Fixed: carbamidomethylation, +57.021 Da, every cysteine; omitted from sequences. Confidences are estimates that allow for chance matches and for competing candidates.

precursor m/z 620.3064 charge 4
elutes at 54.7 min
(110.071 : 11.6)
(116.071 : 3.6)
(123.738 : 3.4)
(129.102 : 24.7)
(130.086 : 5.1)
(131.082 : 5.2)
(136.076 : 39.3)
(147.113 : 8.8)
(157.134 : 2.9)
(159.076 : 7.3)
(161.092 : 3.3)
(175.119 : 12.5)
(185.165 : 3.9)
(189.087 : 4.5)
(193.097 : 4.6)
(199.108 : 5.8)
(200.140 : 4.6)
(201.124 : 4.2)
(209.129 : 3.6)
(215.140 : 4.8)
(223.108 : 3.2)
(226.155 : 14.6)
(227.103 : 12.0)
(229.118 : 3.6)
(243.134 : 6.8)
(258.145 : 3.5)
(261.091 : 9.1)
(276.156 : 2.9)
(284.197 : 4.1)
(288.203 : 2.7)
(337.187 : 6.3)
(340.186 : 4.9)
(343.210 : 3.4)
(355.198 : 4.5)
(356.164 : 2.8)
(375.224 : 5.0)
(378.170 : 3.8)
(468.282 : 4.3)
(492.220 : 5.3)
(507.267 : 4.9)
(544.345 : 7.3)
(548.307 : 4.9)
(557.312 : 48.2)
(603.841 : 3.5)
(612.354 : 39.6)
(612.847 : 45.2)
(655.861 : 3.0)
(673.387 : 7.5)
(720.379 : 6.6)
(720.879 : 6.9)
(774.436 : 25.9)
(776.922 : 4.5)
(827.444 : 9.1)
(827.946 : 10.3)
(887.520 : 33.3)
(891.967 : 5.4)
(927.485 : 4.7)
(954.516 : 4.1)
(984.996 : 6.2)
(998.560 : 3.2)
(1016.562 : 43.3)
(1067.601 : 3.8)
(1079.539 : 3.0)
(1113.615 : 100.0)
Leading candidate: TGYSTDAETLEELRTEHAVVEK (near certain)
PTMs: none; Molecular formula: C105H168N28O41; Mass error: +1.7 ppm; Matched intensity: 24%; Bond coverage: 11 of 21; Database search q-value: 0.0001; From protein: DNA polymerase I (polA, A0A857DJX1); Organism: Dehalobacter restrictus
Labelled peaks: imm(H) = 110.071, y_1-18 = 129.102, y_1-17 = 130.086, a_2 = 131.082, imm(Y) = 136.076, y_1 = 147.113, b_2 = 159.076, y_2-18 = 258.145, y_2 = 276.156, y_3 = 375.224, y_11^2 = 655.861, y_12^2 = 720.379, y_12^2 isotope = 720.879, y_13^2 = 776.922, y_14^2 = 827.444, y_14^2 isotope = 827.946, y_15^2 = 891.967, y_16^2 = 927.485, y_17^2 = 984.996

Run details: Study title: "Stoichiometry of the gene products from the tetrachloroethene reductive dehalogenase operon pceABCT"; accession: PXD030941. Organism of origin: Dehalobacter restrictus. Proteolysis was carried out with trypsin. Measured on Orbitrap Exploris 480 (HCD).